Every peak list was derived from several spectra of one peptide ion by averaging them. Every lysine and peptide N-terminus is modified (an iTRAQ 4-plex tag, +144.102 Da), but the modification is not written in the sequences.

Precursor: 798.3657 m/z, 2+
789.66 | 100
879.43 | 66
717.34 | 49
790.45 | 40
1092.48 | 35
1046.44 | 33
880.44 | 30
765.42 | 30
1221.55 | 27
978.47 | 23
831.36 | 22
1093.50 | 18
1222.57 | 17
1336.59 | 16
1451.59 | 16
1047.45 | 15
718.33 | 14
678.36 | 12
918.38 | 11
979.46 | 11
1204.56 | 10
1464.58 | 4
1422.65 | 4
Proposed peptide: DDENVNSQPFMR, 99%
Modifications: only the fixed ones
Molecular formula: C63[13C]3H102N19[15N]O24S
Calculated mass: 1594.7168 Da
Backbone bonds with an ion: 8 of 11
Order not shown by the fragments: P9-R12
Labelled peaks:
789.66  p-H2O++
879.43  y7+
717.34  b5+
1092.48  y9+
1046.44  b8+
880.44  y7+ 13C
765.42  y6+
1221.55  y10+
978.47  y8+
831.36  b6+
1093.50  y9+ 13C
1222.57  y10+ 13C
1336.59  y11+
1047.45  b8+ 13C
718.33  b5+ 13C
678.36  y5+
918.38  b7+
979.46  y8+ 13C
1204.56  y10-NH3+

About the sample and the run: The sample is from Arabidopsis thaliana. The method of fragmentation was CID. Fragment tolerance: 0.5 m/z.